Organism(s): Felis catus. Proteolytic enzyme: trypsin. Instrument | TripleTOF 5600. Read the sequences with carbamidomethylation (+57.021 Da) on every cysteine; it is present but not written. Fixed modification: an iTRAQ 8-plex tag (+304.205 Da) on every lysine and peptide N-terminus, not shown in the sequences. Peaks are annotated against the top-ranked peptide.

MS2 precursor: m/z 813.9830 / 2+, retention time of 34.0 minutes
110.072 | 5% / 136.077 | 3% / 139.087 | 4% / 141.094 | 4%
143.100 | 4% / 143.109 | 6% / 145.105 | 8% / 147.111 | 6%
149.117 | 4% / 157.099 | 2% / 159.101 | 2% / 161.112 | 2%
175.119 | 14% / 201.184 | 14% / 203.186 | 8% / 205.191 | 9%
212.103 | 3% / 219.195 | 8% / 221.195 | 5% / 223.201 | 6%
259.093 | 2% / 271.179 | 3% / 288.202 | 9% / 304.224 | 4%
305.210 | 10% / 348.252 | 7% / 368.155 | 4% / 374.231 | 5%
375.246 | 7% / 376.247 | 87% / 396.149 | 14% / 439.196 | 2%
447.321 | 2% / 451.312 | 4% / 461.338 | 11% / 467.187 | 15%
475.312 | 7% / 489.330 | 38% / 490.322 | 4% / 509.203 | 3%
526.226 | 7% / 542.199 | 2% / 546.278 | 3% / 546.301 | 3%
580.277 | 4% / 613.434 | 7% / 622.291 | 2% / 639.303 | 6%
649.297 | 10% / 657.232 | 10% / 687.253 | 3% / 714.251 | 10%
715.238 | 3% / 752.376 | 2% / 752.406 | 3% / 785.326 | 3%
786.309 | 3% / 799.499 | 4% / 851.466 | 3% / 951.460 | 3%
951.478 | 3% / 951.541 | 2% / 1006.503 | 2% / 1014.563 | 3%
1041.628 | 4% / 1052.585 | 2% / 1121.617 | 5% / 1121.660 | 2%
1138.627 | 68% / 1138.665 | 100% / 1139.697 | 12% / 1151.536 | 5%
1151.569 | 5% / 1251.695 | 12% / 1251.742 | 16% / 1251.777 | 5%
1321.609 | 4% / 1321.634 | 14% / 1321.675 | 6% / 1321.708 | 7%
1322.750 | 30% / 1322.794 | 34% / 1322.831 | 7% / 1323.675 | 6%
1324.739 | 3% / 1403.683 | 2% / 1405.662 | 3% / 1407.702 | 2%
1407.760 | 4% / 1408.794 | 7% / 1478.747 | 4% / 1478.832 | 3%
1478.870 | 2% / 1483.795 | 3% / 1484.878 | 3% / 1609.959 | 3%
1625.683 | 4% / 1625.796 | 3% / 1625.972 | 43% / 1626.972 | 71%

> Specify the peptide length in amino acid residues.
The peptide is 12 residues long.

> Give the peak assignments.
y1 = 175.119; y2 = 288.202; y5 = 613.434; y7 = 799.499; y10 = 1138.665; y11 = 1251.742; b1 = 376.247; b2 = 489.330; b7 = 1014.563; y2-NH3 = 271.179; y10-NH3 = 1121.617; b10-NH3 = 1322.750; a1 = 348.252; a2 = 461.338; precursor = 1626.972; int(PNQGE) = 526.226; tag ion = 305.210

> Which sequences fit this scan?
AIPNQGEILVIR (prob. 0.90)